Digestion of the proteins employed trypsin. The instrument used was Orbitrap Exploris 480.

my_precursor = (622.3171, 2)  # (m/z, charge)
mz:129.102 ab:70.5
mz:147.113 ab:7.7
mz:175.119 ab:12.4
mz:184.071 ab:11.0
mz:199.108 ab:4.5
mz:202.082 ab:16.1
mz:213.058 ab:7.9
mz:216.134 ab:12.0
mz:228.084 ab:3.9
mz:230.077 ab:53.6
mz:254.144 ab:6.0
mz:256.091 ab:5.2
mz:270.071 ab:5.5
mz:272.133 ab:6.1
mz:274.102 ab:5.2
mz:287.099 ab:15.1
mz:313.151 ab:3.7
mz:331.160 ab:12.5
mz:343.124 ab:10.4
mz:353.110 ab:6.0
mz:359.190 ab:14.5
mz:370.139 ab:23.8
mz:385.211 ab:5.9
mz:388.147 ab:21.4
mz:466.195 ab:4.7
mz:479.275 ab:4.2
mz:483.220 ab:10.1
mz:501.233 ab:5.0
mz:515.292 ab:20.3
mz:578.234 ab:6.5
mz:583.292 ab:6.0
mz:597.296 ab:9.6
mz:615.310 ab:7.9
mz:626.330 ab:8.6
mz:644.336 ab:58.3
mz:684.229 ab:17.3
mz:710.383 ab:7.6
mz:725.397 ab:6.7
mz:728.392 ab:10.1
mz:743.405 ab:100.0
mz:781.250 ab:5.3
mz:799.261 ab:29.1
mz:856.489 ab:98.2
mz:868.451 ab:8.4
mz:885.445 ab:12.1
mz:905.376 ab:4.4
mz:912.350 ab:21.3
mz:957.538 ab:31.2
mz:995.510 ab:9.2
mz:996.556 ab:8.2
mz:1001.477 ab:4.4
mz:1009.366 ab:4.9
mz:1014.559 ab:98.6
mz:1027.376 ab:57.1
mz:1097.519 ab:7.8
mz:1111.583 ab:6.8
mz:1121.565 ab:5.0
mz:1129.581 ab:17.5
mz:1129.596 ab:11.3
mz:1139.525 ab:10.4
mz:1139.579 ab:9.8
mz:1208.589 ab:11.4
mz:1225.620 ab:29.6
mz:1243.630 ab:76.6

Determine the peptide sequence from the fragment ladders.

The precursor is at m/z 622.3171, its charge is 2+, and its neutral mass is 1242.620 Da.

Beginning at water plus a proton (19.018), read the y ions from the C-terminus:
y1 147.113: +128.095 = K
y3 359.190: +212.077 = a gap (could be D + P, in either order)
y4 515.292: +156.102 = R
y5 644.336: +129.044 = E
y6 743.405: +99.069 = V
y7 856.489: +113.084 = L/I
y8 957.538: +101.049 = T
y9 1014.559: +57.021 = G
y10 1129.581: +115.022 = D
Subtract the last y ion from the whole peptide (MH+): 114.05 = N

b ladder, read from the N-terminal end, beginning with a proton (1.007):
b2 230.077: +229.070 = a gap (could be D + N, in either order)
b3 287.099: +57.022 = G
b4 388.147: +101.048 = T
b5 501.233: +113.086 = L/I
b? 885.445: +384.212 = an unread stretch
b? 1097.519: +212.074 = a gap (could be D + P, in either order)
From the last b ion to the whole peptide (MH+ - H2O): 128.10 = K

Reading, N- to C-terminus: NDGTLVER(212.074 Da)K (unresolved stretches are given as masses). L = Leu or Ile.

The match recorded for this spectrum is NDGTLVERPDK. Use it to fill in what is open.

- PD: calculated 212.080, observed 212.074
Its calculated mass is 1242.620 Da, and the precursor gives 1242.620.

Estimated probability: 99%
Peak labels: 147.113: y(1); 359.190: y(3); 515.292: y(4); 644.336: y(5); 743.405: y(6); 856.489: y(7); 957.538: y(8); 479.275: y(8)(2+); 1014.559: y(9); 1129.581: y(10); 230.077: b(2); 287.099: b(3); 388.147: b(4); 501.233: b(5); 885.445: b(8); 1097.519: b(10); 129.102: y(1)-H2O; 626.330: y(5)-H2O; 725.397: y(6)-H2O; 996.556: y(9)-H2O; 1111.583: y(10)-H2O; 270.071: b(3)-NH3; 370.139: b(4)-H2O; 483.220: b(5)-H2O; 202.082: a(2); 1243.630: p; 256.091: int DGT-H2O; 274.102: int DGT